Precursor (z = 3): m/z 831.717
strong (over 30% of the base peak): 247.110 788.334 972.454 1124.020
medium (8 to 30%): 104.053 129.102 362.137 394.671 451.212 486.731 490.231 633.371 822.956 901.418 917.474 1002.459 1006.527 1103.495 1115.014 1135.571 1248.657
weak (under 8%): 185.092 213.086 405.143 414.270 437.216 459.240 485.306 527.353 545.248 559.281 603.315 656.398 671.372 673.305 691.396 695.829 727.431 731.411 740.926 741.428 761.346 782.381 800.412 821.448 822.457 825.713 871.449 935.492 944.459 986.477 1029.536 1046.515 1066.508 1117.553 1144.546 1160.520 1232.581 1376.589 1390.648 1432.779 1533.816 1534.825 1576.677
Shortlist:
* C[Carbamidomethyl]RVEQDLAMGTDAEGEKIKDPM	0.99
PTMs: carbamidomethylation on C1
Formula: C101H169N29O38S3
Matched intensity: 71%
Cleavages seen: 16 of 21
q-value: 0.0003
Residues whose order the peaks leave open: C1-E4, G15-E16, P21-M22
Peak assignments:
247.110 y2
972.454 b8
788.334 b6
1124.020 b20++
901.418 b7
1103.495 b9
362.137 y3
104.053 M immonium
486.731 b8++
394.671 b6++
1115.014 b20-H2O++
451.212 b7++
917.474 y8
1002.459 b18++
490.231 y4
1160.520 b10
1376.589 b12
559.281 y10++
1066.508 b19++
1390.648 y13
825.713 parent-H2O+++
1117.553 y10
1046.515 y9
459.240 y8++
213.086 internal-DP
545.248 b4
1232.581 y11
405.143 internal-MGTD
731.411 y6
695.829 y13++
603.315 y5
1576.677 b14
673.305 b5
761.346 y14++
185.092 internal-DP-CO
485.306 internal-KIKD
944.459 a8

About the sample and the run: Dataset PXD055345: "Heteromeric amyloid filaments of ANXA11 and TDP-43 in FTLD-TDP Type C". The sample comes from Homo sapiens. Conditions of this sample: material: prefrontal cortex, sarkosyl-insoluble filament extract; clinical group: FTLD-TDP type C; extract: sarkosyl-insoluble, chymotrypsin digest; fraction: 1. Proteins were cut into peptides with chymotrypsin. Instrument: Q Exactive Plus, HCD.